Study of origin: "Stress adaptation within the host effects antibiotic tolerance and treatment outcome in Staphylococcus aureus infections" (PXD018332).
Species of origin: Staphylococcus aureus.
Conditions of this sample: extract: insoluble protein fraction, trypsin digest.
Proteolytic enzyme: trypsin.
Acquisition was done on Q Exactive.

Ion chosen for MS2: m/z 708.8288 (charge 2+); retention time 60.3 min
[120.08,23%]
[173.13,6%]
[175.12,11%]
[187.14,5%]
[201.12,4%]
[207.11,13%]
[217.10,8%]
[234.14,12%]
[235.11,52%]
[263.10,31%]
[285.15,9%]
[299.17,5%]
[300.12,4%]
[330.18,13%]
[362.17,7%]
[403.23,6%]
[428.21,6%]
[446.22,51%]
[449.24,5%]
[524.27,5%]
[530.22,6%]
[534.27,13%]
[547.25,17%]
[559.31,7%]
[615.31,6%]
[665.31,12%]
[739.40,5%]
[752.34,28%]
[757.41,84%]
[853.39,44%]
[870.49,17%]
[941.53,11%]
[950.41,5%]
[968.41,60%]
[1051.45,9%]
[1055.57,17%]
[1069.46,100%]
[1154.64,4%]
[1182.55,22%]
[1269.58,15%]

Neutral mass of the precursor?
From (m/z − 1.00728) × 2 we get 1415.643 Da.

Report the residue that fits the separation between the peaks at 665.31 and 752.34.
gap=87.03; residue=serine (S); residue mass=87.03

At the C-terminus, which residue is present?
Arginine, written R.

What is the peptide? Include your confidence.
FSITDTSMMLDR [very strong, 99%]

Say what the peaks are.
120.08 (imm(F)), 173.13 (int. SI-CO), 175.12 (y1), 201.12 (int. SI), 207.11 (a2), 217.10 (b2-H2O), 235.11 (b2), 330.18 (b3-H2O), 403.23 (y3), 449.24 (b4), 534.27 (y4), 665.31 (b6), 752.34 (b7), 853.39 (y7), 950.41 (y8-H2O), 968.41 (y8), 1051.45 (y9-H2O), 1069.46 (y9), 1182.55 (y10), 1269.58 (y11)
Another precursor seems to contribute: DFVNALPTLPDSK, charge 2, m/z 708.87; its peaks: 234.14 (y2), 263.10 (b2), 362.17 (b3), 446.22 (y4), 547.25 (b5), 559.31 (y5), 757.41 (y7), 870.49 (y8), 941.53 (y9), 1055.57 (y10), 1154.64 (y11)